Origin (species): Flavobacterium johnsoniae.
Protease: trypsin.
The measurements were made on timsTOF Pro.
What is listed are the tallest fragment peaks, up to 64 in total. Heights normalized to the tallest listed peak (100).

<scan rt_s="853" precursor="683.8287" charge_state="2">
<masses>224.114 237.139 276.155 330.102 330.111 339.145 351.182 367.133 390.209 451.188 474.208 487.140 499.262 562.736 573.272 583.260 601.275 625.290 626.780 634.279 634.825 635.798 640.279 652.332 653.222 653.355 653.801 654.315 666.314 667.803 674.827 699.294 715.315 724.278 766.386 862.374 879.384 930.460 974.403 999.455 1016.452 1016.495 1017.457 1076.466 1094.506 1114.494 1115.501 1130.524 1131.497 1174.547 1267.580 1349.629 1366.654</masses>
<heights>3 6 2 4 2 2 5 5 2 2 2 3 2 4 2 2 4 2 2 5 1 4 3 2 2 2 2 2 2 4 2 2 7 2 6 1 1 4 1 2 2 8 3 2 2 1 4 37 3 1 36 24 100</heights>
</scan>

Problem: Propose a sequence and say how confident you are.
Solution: VHNSYNYVNTR
ID confidence: 0.99

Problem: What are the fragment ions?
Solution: 1366.654 precursor, 1130.524 y(9), 1267.580 y(10), 1016.495 y(8), 715.315 b(6), 766.386 y(6), 237.139 b(2), 351.182 b(3), 601.275 b(5), 625.290 y(10)-H2O^2+, 674.827 precursor-H2O^2+, 652.332 y(5), 999.455 y(8)-NH3, 583.260 b(5)-H2O, 390.209 y(3), 1174.547 b(10)-H2O

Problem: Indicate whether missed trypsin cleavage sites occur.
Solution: No missed sites.

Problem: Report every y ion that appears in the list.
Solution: y3, y5, y6, y8, y9 and y10.

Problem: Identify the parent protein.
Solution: DUF3300 domain-containing protein (BKM63_23170, A0A1J7CDX0), residues 193 to 203; number of other genes with the same peptide: 1.

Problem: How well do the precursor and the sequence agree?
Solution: We calculate m/z 683.8286, so the error is +0.2 ppm.